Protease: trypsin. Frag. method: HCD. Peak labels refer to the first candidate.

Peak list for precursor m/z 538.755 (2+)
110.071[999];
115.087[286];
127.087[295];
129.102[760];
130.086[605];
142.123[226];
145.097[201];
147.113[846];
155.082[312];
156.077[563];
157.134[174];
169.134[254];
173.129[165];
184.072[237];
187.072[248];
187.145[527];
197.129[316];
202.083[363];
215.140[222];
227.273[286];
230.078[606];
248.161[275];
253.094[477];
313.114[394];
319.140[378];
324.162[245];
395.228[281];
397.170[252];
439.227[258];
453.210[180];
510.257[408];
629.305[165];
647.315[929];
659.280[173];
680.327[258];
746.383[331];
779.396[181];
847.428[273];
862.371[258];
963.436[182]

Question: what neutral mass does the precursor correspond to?
1075.495 Da. Working: subtract the proton mass 1.00728 from the m/z, then multiply by 2.

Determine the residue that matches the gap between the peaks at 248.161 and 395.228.
The step is 147.067; phenylalanine (F) has residue mass 147.068 and matches it.

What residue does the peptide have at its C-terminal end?
Lysine, K.

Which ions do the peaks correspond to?
147.113 y1; 248.161 y2; 395.228 y3; 510.257 y4; 647.315 y5; 324.162 y5++; 746.383 y6; 847.428 y7; 230.078 b2; 129.102 y1-H2O; 130.086 y1-NH3; 629.305 y5-H2O; 313.114 b3-H2O; 202.083 a2; 253.094 internal HD; 453.210 internal DTVH; 110.071 immonium H

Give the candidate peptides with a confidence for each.
NDTVHDFTK
Probability: 0.99
Competing matches: none in contention

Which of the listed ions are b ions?
b2.

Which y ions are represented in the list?
y1, y2, y3, y4, y5, y6 and y7.